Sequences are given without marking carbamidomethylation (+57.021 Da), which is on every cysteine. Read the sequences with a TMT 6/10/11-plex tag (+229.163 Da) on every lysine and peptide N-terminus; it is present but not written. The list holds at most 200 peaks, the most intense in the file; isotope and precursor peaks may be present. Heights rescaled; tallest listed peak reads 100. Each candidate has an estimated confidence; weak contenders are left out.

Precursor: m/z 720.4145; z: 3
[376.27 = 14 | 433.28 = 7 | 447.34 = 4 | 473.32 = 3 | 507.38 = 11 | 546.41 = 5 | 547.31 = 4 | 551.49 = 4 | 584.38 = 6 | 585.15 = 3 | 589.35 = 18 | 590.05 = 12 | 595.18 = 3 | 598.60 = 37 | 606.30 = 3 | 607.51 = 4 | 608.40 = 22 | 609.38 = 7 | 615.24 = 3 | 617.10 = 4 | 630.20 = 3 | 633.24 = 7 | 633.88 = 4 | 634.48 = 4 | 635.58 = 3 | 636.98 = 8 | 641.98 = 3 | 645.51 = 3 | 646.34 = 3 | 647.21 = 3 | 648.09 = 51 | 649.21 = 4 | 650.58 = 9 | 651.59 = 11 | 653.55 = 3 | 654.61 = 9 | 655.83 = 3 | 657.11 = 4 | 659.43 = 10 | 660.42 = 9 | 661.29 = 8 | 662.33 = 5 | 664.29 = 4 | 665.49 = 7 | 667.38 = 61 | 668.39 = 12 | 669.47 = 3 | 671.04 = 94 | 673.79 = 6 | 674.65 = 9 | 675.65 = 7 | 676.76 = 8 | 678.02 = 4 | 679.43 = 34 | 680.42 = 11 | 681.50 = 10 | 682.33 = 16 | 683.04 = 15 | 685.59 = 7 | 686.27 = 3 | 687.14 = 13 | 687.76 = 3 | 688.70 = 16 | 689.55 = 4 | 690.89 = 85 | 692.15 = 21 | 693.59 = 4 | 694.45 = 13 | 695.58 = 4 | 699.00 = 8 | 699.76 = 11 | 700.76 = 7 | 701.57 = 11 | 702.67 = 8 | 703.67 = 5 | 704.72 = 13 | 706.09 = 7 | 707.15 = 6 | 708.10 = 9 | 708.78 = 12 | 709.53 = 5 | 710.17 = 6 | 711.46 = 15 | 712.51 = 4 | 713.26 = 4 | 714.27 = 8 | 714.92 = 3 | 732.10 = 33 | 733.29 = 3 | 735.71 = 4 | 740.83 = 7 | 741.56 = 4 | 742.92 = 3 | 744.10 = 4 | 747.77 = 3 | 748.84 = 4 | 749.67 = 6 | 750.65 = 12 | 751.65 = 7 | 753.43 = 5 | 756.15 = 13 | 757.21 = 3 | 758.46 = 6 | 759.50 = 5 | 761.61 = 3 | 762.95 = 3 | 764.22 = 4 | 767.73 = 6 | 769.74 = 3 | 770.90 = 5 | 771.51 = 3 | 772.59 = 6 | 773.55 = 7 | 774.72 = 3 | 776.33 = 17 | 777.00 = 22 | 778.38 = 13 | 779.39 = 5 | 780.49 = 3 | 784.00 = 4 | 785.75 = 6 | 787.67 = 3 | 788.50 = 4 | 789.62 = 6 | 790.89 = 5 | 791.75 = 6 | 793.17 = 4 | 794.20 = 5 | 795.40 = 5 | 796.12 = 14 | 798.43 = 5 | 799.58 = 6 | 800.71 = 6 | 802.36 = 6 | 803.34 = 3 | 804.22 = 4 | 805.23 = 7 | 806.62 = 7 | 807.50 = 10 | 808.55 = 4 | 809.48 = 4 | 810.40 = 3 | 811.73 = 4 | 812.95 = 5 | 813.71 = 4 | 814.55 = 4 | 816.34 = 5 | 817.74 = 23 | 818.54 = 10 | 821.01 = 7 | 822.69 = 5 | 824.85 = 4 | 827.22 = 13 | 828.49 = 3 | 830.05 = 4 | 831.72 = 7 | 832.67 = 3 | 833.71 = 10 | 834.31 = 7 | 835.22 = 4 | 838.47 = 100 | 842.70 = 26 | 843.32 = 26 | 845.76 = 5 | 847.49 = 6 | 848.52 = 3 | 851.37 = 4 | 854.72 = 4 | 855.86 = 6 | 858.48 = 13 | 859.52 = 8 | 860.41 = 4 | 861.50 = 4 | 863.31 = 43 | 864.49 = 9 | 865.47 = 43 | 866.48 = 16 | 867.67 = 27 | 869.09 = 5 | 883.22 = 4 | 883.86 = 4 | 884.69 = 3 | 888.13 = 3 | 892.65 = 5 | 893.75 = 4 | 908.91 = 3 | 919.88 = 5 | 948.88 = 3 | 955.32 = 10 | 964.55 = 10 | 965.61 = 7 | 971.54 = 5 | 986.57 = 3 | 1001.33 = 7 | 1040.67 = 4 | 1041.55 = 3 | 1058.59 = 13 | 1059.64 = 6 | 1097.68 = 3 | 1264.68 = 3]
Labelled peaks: y1 +K at 376.27, y2 +M at 507.38, y3 +T at 608.40, y4 +A at 679.43, y5 +V at 778.38, y6 +S at 865.47, y7 +V at 964.55, y10^2 +LSH at 651.59, y11^2 +D at 708.78, b6 at 858.48, b7 +L at 971.54, b8 +S at 1058.59, b9^2 +H at 598.60, b10^2 +V at 648.09, b13^2 +SVA at 776.33, b14^2 +T at 827.22, b12-H2O^2 at 732.10, y3 M+1 at 609.38, y4 M+1 at 680.42, y5 M+1 at 779.39, b6 M+1 at 859.52, y6 M+1 at 866.48, y7 M+1 at 965.61, b8 M+1 at 1059.64
Sequence: LGVMIDLSHVSVATMK
ID confidence: 0.99
Calculated mass: 2158.2260 Da
Error: -2.0 ppm
Bonds covered: 11 of 15
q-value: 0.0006
Taxon: Rattus norvegicus

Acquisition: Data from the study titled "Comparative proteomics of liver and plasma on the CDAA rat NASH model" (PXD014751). Species of origin: Rattus norvegicus. Experimental condition: strain: Han Wistar (RjHan:WI); time: 12 weeks on diet; diet: CDAA and CSAA animals mixed in one TMT plex. Protein cleavage by trypsin. Peptides were fragmented with CID and the spectra were recorded on Orbitrap Fusion Lumos. Fragment tolerance: 0.5 m/z.